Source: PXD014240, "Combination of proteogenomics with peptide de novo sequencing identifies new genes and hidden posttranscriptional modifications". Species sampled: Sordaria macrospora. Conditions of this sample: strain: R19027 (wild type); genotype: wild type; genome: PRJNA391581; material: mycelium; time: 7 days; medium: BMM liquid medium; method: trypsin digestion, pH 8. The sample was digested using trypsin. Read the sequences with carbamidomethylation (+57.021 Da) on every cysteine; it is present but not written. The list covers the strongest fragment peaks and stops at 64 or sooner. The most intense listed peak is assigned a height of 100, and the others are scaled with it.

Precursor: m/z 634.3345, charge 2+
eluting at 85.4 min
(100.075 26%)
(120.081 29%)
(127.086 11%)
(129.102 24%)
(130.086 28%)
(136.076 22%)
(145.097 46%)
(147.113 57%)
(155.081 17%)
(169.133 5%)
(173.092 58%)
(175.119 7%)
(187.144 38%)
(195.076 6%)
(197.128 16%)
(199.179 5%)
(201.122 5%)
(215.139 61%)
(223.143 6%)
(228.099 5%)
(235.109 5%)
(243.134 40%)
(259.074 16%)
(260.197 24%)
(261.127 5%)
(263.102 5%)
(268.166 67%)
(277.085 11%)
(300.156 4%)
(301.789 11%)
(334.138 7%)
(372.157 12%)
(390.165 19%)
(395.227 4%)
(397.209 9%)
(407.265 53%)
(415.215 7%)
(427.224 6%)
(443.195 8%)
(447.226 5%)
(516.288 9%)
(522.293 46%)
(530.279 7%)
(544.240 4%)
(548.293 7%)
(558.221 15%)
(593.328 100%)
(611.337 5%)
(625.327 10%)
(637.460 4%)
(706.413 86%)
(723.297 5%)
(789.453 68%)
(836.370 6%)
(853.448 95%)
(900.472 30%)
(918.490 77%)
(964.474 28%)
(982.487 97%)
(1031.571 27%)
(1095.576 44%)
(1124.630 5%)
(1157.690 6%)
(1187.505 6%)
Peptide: ATLEM[Oxidation]LADFLK
Match confidence: 0.99
Mods: oxidation on M5 | Calculated mass: 1266.6530 Da | Explained intensity: 85% | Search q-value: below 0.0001 | Protein match: Ubiquitin-activating enzyme E1 1 (SMACR_01774, A0A8S9A3E3) | Location: 662-672 | Organism: Sordaria macrospora | Precursor neutral mass: 1266.654 Da | Order taken from the database: A1-T2
Annotation: 147.113 [y1], 260.197 [y2], 407.265 [y3], 522.293 [y4], 593.328 [y5], 706.413 [y6], 853.448 [y7], 427.224 [y7²⁺], 982.487 [y8], 1095.576 [y9], 548.293 [y9²⁺], 173.092 [b2], 415.215 [b4], 129.102 [y1-H2O], 130.086 [y1-NH3], 789.453 [y7-CH4SO], 395.227 [y7-CH4SO²⁺], 918.490 [y8-CH4SO], 964.474 [y8-H2O], 1031.571 [y9-CH4SO], 516.288 [y9-CH4SO²⁺], 155.081 [b2-H2O], 268.166 [b3-H2O], 397.209 [b4-H2O], 544.240 [b5-H2O], 611.337 [b6-CH4SO], 145.097 [a2], 625.327 [p-H2O²⁺], 187.144 [int. TL-CO], 197.128 [int. TL-H2O], 215.139 [int. TL], 235.109 [int. DF-CO], 243.134 [int. LE], 259.074 [int. EM[Oxidation]-H2O], 261.127 [int. M[Oxidation]L], 263.102 [int. DF], 277.085 [int. EM[Oxidation]], 300.156 [int. LAD], 334.138 [int. ADF], 447.226 [int. LADF], 120.081 [F immonium]